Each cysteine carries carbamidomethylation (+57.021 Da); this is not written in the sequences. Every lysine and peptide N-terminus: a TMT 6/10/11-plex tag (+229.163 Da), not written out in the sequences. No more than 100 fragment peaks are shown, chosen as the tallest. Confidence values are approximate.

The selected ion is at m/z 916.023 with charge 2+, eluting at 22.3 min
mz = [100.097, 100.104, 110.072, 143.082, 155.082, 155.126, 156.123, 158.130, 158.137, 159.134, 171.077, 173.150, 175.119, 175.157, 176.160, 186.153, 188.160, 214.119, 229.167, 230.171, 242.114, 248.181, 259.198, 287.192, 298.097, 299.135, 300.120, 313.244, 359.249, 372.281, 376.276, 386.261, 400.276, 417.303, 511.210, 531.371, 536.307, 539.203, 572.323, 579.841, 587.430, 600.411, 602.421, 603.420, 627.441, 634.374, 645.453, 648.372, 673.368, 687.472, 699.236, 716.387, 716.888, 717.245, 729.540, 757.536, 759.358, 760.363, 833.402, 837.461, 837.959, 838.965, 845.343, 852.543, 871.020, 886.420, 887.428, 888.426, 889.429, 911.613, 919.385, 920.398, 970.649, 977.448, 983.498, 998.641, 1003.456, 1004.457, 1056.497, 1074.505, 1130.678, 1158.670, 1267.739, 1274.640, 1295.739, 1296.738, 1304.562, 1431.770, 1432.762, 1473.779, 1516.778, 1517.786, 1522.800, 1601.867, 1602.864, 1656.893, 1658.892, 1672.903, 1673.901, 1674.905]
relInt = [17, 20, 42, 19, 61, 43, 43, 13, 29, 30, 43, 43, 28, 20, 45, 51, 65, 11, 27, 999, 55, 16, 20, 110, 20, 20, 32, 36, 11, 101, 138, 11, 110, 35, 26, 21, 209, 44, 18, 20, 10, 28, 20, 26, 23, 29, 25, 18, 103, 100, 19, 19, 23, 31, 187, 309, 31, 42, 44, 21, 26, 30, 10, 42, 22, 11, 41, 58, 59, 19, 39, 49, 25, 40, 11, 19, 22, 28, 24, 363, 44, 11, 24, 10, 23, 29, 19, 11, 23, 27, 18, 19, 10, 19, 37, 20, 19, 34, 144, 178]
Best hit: GLKPGSCHCK (confidence 0.99)
Modifications: only the fixed ones | Calculated mass: 1830.0213 Da | Matched intensity: 59% | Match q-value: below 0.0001 | Protein match: Laminin subunit alpha-2 (Lama2, Q60675) | Protein's organism: Mus musculus | Order not shown by the fragments: none
Fragment ions:
y1+: 376.276
y2+: 536.307
y3+: 673.368
y4+: 833.402
y6+: 977.448
y7+: 1074.505
y8+: 1431.770
y8++: 716.387
b1+: 287.192
b2+: 400.276
b3+: 757.536
b5+: 911.613
b6+: 998.641
b7+: 1158.670
b7++: 579.841
b8+: 1295.739
b8++: 648.372
y1-NH3+: 359.249
y7-H2O+: 1056.497
a1+: 259.198
a2+: 372.281
a3+: 729.540
a6+: 970.649
a7+: 1130.678
a8+: 1267.739
PGS internal: 242.114
PGSCH internal: 539.203
PGSCHC internal: 699.236
immonium H: 110.072
whole tag: 230.171
y8++ 13C: 716.888
b8+ 13C: 1296.738

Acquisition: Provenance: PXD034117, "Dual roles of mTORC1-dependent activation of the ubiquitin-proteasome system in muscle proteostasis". Species sampled: Mus musculus. The sample: material: skeletal muscle. The digesting enzyme was trypsin. The peptides were measured on Q Exactive HF.